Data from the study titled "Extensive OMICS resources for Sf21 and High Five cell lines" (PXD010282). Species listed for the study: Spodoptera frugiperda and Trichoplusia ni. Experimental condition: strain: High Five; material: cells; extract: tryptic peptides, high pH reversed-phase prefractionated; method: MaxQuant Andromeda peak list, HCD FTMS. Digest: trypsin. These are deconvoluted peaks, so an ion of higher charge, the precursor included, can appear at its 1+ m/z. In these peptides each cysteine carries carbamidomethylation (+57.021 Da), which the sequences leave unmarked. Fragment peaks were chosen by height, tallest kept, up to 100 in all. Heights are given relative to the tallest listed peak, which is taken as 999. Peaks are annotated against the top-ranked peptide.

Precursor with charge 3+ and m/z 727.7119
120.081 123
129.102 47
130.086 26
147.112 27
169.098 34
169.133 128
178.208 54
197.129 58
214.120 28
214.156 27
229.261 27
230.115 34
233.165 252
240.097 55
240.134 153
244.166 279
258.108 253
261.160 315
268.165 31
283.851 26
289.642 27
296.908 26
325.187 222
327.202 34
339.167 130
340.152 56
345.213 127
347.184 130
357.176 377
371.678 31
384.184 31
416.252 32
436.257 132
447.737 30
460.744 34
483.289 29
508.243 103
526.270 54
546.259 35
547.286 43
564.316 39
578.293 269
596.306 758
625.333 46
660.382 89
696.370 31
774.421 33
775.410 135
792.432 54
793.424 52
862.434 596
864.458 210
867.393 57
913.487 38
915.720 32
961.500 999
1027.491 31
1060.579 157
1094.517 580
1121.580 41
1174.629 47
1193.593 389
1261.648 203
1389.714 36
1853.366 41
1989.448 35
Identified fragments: 129.10 is y1-H2O, 130.09 is y1-NH3, 147.11 is y1, 169.10 is internal PA, 169.13 is internal VP-CO, 197.13 is internal VP, 214.12 is internal NV, 230.12 is a2, 240.10 is b2-H2O, 240.13 is internal PAA, 244.17 is y2, 258.11 is b2, 268.17 is internal VPA, 325.19 is internal PVQ, 327.20 is y3-H2O, 339.17 is b3-H2O, 340.15 is b3-NH3, 345.21 is y3, 357.18 is b3, 416.25 is y4, 436.26 is internal PAAPV, 508.24 is b5-NH3, 547.29 is y5, 564.32 is internal PAAPVQ, 578.29 is b6-H2O, 596.31 is b6, 625.33 is internal PVQSNV, 660.38 is y6, 774.42 is b8-H2O, 775.41 is y7, 792.43 is b8, 793.42 is y15^2, 862.43 is y8, 864.46 is y17^2, 961.50 is y9, 1060.58 is y10, 1121.58 is b11, 1174.63 is y11, 1261.65 is y12, 1389.71 is y13
Proposed sequence: QEVPAAPVQSNVVSDIMATPK
Certainty: 0.99
Other contenders: nothing close
PTMs: none
Chemical formula: C94H157N25O32S
Calculated mass: 2180.1147 Da
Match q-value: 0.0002
Protein match: Ecotropic viral integration site 5 ortholog isoform X1 (LOC113495583, A0A7E5VPF0)
Position in protein: 600-620
Taxon: Trichoplusia ni
Neutral mass: 2180.114 Da